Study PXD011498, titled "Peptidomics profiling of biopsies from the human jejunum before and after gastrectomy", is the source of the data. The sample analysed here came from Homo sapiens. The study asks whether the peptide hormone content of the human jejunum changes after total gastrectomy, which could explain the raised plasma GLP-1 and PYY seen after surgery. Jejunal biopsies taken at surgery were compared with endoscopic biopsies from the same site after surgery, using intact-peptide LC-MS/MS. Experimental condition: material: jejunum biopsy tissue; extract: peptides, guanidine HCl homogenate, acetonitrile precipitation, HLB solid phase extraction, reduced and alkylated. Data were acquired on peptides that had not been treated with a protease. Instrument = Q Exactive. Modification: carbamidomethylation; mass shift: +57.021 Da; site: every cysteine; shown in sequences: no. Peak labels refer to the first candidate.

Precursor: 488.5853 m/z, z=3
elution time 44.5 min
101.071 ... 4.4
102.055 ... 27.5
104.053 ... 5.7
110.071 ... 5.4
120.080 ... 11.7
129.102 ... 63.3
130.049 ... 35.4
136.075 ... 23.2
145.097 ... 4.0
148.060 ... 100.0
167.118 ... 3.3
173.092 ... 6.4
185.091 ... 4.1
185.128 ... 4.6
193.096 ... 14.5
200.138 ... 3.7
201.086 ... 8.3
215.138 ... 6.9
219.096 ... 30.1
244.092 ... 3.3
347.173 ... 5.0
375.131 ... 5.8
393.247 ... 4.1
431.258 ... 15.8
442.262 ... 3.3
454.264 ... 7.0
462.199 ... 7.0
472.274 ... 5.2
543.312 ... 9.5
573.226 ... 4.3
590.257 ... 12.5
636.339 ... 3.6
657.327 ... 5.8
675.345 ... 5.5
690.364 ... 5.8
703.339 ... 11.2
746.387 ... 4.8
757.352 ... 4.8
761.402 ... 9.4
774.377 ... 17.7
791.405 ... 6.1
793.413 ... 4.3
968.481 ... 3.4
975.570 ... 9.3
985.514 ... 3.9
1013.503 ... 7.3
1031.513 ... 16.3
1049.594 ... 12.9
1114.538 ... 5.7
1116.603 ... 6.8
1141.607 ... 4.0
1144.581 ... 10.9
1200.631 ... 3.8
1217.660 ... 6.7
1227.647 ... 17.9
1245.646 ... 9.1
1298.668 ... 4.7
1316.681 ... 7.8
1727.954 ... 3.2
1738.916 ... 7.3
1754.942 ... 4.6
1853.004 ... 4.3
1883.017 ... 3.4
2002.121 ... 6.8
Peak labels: 148.060 y1+ | 219.096 y2+ | 690.364 y6+ | 761.402 y7+ | 347.173 b3+ | 462.199 b4+ | 590.257 b5+ | 703.339 b6+ | 774.377 b7+ | 1031.513 b9+ | 1245.646 b11+ | 1316.681 b12+ | 130.049 y1-H2O+ | 201.086 y2-H2O+ | 985.514 y9-NH3+ | 573.226 b5-NH3+ | 757.352 b7-NH3+ | 1013.503 b9-H2O+ | 1298.668 b12-H2O+ | 675.345 a6+ | 746.387 a7+ | 145.097 internal TA-CO | 173.092 internal TA | 185.128 internal LA | 200.138 internal AK | 215.138 internal LT | 244.092 internal DQ | 375.131 internal MDQ | 442.262 internal LAKE | 472.274 internal KELT | 101.071 imm Q | 102.055 imm E | 104.053 imm M
Best match: SKMDQLAKELTAE [0.98]
Mods: none
Formula: C61H106N16O23S
Theoretical neutral mass: 1462.7337 Da
Mass error: +0.2 ppm
Backbone bonds with an ion: 8 of 12
Protein's organism: Homo sapiens
Neutral mass: 1462.734 Da
Residues whose order the peaks leave open: S1-M3, K8-E9, L10-T11